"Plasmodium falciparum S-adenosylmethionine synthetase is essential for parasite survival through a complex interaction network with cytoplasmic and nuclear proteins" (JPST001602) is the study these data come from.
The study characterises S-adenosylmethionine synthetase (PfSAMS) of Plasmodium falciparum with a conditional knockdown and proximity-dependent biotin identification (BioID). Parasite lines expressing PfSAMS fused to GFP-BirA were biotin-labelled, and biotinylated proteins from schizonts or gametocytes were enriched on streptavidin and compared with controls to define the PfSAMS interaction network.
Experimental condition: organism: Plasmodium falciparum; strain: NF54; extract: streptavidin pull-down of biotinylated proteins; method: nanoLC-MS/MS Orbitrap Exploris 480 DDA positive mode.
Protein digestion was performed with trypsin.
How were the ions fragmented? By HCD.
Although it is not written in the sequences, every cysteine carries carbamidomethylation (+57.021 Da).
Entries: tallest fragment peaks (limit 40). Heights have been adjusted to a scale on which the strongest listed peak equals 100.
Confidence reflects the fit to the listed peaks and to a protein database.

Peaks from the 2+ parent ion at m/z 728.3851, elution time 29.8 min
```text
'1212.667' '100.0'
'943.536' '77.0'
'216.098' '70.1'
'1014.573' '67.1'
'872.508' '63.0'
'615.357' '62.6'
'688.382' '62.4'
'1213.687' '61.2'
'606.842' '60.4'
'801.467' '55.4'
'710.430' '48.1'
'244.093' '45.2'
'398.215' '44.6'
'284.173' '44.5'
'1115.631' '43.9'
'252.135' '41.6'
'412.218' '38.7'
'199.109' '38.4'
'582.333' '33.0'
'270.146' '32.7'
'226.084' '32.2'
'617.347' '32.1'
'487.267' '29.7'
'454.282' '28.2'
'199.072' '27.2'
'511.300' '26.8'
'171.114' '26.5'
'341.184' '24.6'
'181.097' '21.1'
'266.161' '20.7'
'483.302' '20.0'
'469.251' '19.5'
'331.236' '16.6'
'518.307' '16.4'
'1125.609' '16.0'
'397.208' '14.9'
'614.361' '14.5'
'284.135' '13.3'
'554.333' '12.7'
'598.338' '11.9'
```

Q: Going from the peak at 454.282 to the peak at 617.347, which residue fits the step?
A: A difference of 163.065 is observed; it matches tyrosine (Y), residue mass 163.063.

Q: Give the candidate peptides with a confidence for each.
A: NEPTAAAIAYGLHK
Estimated confidence: very high, 99%

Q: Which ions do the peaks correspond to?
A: 171.11 internal-GL, 181.10 internal-PT-18, 199.11 internal-PT, 216.10 a(2), 226.08 b(2)-18, 244.09 b(2), 252.14 internal-PTA-18, 266.16 y(2)-18, 270.15 internal-PTA, 284.17 y(2), 341.18 internal-PTAA, 412.22 internal-PTAAA, 454.28 y(4), 598.34 y(12)-17^2+, 606.84 y(12)^2+, 617.35 y(5), 688.38 y(6), 801.47 y(7), 872.51 y(8), 943.54 y(9), 1014.57 y(10), 1115.63 y(11), 1212.67 y(12)

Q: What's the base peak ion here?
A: m/z 1212.667, ion y(12), the last 12 residues (PTAAAIAYGLHK), charge 1+.

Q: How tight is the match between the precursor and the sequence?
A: The computed m/z is 728.3832; the error is therefore +2.7 ppm.

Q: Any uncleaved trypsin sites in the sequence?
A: There are none.

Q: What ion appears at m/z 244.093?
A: m/z: 244.093 | Ion: b(2) | Description: the first 2 residues (NE), charge 1+